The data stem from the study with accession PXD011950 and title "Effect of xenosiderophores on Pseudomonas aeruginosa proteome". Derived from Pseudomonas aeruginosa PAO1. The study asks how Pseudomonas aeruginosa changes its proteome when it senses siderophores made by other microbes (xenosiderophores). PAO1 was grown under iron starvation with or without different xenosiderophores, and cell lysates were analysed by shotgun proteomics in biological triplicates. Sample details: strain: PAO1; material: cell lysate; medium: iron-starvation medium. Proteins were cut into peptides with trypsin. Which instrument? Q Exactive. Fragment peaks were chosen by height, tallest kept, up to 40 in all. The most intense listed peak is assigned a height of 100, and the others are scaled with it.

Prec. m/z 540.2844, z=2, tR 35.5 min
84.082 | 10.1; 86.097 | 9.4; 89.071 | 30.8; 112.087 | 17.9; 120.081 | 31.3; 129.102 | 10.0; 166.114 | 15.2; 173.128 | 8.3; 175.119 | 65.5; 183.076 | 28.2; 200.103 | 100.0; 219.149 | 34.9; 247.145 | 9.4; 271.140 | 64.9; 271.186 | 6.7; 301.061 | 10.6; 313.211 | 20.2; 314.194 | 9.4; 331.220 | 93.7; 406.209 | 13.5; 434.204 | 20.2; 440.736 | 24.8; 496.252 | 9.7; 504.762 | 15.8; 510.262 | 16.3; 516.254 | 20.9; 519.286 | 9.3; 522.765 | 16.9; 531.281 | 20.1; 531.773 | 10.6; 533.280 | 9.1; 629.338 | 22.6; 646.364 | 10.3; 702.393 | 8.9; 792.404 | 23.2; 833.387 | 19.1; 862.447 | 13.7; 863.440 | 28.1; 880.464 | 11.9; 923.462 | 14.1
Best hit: AQAYISDRR (firm)
Intensity explained: 72% | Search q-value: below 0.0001 | From protein: DNA-directed RNA polymerase subunit beta (rpoB, Q51561) | Location: 1031-1039 | Taxon: Pseudomonas aeruginosa | Measured neutral mass: 1078.554 Da
Annotated peaks: 175.119: y1; 331.220: y2; 533.280: y4; 646.364: y5; 880.464: y7; 440.736: y7^2+; 504.762: y8^2+; 200.103: b2; 271.140: b3; 434.204: b4; 313.211: y2-H2O; 314.194: y2-NH3; 516.254: y4-NH3; 629.338: y5-NH3; 792.404: y6-NH3; 862.447: y7-H2O; 863.440: y7-NH3; 496.252: y8-NH3^2+; 183.076: b2-NH3; 406.209: a4; 531.281: precursor-H2O^2+; 531.773: precursor-NH3^2+; 86.097: immonium L/I; 112.087: immonium R-NH3